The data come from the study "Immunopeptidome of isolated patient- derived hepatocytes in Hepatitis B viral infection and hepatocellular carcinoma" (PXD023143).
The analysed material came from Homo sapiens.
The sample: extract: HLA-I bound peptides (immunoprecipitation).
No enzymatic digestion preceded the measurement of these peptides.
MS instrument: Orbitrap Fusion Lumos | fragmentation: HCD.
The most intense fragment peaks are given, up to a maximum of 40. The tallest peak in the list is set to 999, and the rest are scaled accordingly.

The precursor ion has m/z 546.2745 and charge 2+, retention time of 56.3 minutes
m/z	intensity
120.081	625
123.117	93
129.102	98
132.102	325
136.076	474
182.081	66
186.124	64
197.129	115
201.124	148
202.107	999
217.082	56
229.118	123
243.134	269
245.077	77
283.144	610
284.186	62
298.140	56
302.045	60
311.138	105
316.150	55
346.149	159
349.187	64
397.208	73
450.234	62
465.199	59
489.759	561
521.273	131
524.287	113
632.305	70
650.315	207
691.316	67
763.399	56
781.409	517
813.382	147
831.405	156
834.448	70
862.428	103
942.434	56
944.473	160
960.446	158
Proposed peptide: FYGKYTAEI (0.99)
Calculated mass: 1090.5335 Da
Error: +0.9 ppm
Explained intensity: 50%
Backbone bonds with an ion: 4 of 8
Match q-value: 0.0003
Source protein: Pre-mRNA-splicing factor SYF2 (SYF2, O95926)
Position in protein: 225-233
Species: Homo sapiens
Precursor neutral mass: 1090.534 Da
Stretches of unproven order: G3-A7
Annotation: 132.102 y1, 781.409 y7, 944.473 y8, 311.138 b2, 831.405 b7, 960.446 b8, 243.134 y2-H2O, 763.399 y7-H2O, 942.434 b8-H2O, 283.144 a2, 186.124 int. GK, 349.187 int. YGK, 450.234 int. GKYT, 465.199 int. YTAE, 120.081 Imm-F, 136.076 Imm-Y